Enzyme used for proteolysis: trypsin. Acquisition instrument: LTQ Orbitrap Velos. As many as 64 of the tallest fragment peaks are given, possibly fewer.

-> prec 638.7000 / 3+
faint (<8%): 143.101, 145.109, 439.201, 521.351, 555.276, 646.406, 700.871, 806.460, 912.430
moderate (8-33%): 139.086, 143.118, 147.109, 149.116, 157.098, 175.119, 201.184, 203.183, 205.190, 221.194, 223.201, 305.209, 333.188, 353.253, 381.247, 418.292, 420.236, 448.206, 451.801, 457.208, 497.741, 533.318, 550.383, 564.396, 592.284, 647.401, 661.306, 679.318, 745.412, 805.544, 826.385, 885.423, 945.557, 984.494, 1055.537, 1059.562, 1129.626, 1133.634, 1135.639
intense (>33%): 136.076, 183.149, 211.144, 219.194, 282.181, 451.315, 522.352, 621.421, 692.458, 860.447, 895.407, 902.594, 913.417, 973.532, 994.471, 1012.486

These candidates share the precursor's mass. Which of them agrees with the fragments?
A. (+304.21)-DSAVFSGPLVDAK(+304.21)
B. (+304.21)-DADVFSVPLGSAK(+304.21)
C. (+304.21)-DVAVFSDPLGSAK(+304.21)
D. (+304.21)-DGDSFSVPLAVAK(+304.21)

D, peptide (+304.21)-DGDSFSVPLAVAK(+304.21). Number of matched b and y ions: 3 for A, 3 for B, 3 for C and 13 for D.

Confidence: 0.99
Assigned peaks: 451.315 [y1], 522.352 [y2], 621.421 [y3], 692.458 [y4], 805.544 [y5], 902.594 [y6], 451.801 [y6^2+], 420.236 [b1], 592.284 [b3], 679.318 [b4], 826.385 [b5], 913.417 [b6], 1012.486 [b7], 661.306 [b4-H2O], 895.407 [b6-H2O], 994.471 [b7-H2O], 885.423 [a6], 984.494 [a7], 183.149 [PL-CO internal], 211.144 [PL internal], 282.181 [PLA internal], 381.247 [VPLA internal], 305.209 [intact tag]